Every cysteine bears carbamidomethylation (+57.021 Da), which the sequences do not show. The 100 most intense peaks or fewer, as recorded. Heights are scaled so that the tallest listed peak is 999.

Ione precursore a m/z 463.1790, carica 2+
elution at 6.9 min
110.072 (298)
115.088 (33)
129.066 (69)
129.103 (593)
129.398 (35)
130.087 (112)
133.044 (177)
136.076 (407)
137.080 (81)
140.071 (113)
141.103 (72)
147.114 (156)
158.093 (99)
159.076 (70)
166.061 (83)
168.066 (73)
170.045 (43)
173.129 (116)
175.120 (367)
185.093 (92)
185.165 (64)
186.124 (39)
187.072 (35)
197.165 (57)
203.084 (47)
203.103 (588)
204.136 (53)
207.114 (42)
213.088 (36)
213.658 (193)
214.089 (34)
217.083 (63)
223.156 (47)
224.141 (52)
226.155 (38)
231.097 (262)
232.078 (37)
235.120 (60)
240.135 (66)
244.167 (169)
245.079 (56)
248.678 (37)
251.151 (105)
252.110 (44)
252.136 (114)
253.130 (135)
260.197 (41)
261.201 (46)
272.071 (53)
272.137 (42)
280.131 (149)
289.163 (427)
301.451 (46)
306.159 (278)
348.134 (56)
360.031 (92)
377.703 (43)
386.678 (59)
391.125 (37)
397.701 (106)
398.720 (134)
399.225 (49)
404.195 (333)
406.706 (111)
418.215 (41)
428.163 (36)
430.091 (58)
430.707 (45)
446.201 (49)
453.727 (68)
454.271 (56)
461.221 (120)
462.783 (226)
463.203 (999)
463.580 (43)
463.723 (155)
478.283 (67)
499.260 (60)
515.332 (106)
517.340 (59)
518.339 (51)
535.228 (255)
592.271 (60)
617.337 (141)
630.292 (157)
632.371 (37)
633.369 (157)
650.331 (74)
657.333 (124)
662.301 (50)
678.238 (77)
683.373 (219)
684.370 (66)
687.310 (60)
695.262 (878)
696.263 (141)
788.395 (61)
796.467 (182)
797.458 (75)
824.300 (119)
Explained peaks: {"695.262": "y(5)", "203.103": "a(2)", "289.163": "y(2)", "175.120": "y(1)", "404.195": "y(3)", "231.097": "b(2)", "535.228": "y(4)", "133.044": "imm. C(cam)", "696.263": "y(5) isotope", "824.300": "y(6)", "158.093": "y(1)-NH3", "678.238": "y(5)-NH3", "348.134": "y(5)(2+)", "272.137": "y(2)-NH3", "391.125": "b(3)", "213.088": "b(2)-H2O"}
Top hit: TECMDNR
Certainty: very high, 99%
PTMs: only the fixed ones | Chemical formula: C33H56N12O15S2 | Precursor error: +0.5 ppm | Bond coverage: 6 of 6 | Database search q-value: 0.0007 | From protein: Fibrillin-1 (fbn1, A0AC58HW06) | Residues: 2370-2376 | Residues whose order the peaks leave open: none

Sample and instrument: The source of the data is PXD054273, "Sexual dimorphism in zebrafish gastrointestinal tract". The origin of the sample is Danio rerio. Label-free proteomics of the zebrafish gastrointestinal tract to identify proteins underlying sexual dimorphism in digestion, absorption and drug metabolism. Digestion of the proteins employed trypsin. Setup: Q Exactive HF, HCD.